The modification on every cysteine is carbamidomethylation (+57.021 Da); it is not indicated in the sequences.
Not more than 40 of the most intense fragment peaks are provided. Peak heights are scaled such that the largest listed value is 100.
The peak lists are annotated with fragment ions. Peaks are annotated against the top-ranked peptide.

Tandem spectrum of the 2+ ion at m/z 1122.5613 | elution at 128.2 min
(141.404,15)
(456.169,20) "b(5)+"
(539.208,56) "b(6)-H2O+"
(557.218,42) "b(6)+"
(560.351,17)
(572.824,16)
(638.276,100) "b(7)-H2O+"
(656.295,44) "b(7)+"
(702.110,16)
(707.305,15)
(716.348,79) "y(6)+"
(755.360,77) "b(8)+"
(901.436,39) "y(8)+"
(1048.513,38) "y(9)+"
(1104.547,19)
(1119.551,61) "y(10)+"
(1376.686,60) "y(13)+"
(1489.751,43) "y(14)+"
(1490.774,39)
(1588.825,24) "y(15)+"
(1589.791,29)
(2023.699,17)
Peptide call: (pyro)-QSGAETVVLGSLAFNAPSLDER 90%
PTMs: cyclisation to pyroglutamate on the N-terminus | Chemical formula: C97H154N26O35 | Monoisotopic mass: 2243.1070 Da | Mass error: +0.5 ppm | Share of listed intensity explained: 79% | Backbone bonds with an ion: 9 of 21 | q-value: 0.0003 | Precursor neutral mass: 2243.108 Da | Order not shown by the fragments: Q1-E5, G10-L12, N15-A16, P17-R22

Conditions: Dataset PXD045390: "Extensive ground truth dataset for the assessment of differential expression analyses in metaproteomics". The sample was digested using trypsin. Measured on Orbitrap Exploris 480 (HCD).